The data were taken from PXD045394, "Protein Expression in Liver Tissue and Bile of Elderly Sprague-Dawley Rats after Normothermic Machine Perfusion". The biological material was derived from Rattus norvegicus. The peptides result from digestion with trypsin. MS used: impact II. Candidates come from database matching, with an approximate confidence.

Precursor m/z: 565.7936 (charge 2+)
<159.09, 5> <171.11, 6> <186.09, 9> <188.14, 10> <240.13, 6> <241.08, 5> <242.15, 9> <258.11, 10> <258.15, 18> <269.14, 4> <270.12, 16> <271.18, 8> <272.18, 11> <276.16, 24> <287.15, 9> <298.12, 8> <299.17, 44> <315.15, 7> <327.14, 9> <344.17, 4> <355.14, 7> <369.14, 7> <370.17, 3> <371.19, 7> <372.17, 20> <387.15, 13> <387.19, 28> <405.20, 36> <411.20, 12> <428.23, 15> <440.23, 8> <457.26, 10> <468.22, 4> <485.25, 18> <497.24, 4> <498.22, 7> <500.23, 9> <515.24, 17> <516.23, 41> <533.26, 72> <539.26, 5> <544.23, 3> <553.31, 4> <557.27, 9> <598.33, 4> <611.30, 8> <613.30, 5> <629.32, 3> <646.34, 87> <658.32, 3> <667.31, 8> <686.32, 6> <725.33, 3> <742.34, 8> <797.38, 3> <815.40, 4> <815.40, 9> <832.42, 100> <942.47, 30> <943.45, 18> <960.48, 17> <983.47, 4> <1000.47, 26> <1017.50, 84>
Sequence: SHFLLEQEK, highly likely, 90%
Mods: none | Monoisotopic mass: 1129.5768 Da | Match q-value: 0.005 | Protein's organism: Rattus norvegicus | Observed mass: 1129.573 Da
What each peak is:
258.15	y2-H2O
276.16	y2
344.17	a3
369.14	int(EQE-H2O)
371.19	int(LEQ)
372.17	b3
387.15	int(EQE)
387.19	y3-NH3
457.26	a4
485.25	b4
500.23	int(LEQE)
515.24	y4-H2O
516.23	y4-NH3
533.26	y4
598.33	b5
629.32	y5-NH3
646.34	y5